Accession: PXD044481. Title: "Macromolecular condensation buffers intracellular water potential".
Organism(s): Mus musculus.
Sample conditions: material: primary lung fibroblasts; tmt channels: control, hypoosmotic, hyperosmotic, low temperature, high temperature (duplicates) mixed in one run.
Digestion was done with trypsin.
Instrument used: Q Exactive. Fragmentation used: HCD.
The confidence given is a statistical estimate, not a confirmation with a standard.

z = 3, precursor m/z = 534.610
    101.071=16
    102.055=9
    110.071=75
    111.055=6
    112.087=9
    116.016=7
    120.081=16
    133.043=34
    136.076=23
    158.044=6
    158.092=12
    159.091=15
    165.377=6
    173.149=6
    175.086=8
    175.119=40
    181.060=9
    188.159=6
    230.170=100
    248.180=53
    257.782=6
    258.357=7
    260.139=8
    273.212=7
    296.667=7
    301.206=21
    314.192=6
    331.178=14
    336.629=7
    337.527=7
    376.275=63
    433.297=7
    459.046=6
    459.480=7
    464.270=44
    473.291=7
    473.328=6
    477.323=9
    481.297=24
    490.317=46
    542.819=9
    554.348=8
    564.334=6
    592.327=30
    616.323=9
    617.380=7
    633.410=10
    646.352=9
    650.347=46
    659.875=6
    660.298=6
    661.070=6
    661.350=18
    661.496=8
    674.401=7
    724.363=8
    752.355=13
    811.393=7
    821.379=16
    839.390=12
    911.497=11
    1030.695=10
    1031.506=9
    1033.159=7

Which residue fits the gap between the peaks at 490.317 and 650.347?
Peak-to-peak difference 160.030; matches cysteine (C) with carbamidomethylation, residue mass 160.031.

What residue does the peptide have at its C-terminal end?
Lysine, i.e. K.

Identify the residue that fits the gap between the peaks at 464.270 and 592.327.
Measured gap 128.057 versus residue mass 128.059: a match to glutamine (Q).

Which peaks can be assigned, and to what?
| m/z | ion |
|---|---|
| 230.170 | tag ion |
| 376.275 | y1 |
| 490.317 | y2 |
| 650.347 | y3 |
| 464.270 | b2 |
| 133.043 | immonium C(cam) |
| 592.327 | b3 |
| 136.076 | immonium Y |
| 301.206 | b1 |
| 821.379 | b5-H2O |
| 101.071 | immonium Q |
| 752.355 | b4 |
| 839.390 | b5 |
| 724.363 | a4 |
| 273.212 | a1 |
| 811.393 | a5 |
| 473.291 | y2-NH3 |
| 564.334 | a3 |

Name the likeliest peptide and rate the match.
* [TMT6plex]-AYQC[Carbamidomethyl]SIC[Carbamidomethyl]NK[TMT6plex] (prob. 99%)